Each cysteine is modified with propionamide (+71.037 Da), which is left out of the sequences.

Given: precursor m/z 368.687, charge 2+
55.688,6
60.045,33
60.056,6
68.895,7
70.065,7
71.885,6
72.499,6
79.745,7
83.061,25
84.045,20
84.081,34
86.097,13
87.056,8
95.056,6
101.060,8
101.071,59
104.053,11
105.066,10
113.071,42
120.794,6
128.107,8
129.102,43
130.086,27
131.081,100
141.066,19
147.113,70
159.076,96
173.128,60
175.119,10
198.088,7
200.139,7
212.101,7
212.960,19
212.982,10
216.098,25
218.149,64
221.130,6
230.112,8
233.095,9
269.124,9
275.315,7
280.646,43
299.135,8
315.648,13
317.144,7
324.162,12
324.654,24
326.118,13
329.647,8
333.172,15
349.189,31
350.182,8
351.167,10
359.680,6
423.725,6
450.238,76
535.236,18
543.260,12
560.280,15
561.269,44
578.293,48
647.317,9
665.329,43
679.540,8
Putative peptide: ASQTMAK
Est. probability: 99%
Modifications: none | Formula: C29H53N9O11S | Backbone bonds with an ion: 6 of 6 | Observed mass: 735.359 Da
Explained peaks:
  60.05 immonium S
  84.05 immonium Q-NH3
  84.08 immonium K-NH3
  101.07 immonium Q
  104.05 immonium M
  129.10 y1-H2O
  130.09 y1-NH3
  131.08 a2
  141.07 b2-H2O
  147.11 y1
  159.08 b2
  198.09 SQ-H2O internal
  200.14 y2-H2O
  212.10 QT-H2O internal
  216.10 SQ internal
  218.15 y2
  230.11 QT internal
  233.10 TM internal
  269.12 b3-H2O
  280.65 y5-H2O(2+)
  299.14 SQT-H2O internal
  317.14 SQT internal
  324.16 y6-H2O(2+)
  324.65 y6-NH3(2+)
  333.17 y6(2+)
  349.19 y3
  359.68 precursor-H2O(2+)
  450.24 y4
  560.28 y5-H2O
  561.27 y5-NH3
  578.29 y5
  647.32 y6-H2O
  665.33 y6

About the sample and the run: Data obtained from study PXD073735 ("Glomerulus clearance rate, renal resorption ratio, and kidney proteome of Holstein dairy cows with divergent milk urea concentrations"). The material is from Bos taurus. Recorded for this sample: strain: German Holstein; material: kidney cortex and medulla; medium: total mixed ration, 15% crude protein. Digestion was done with trypsin. For these measurements the instrument was Q Exactive HF.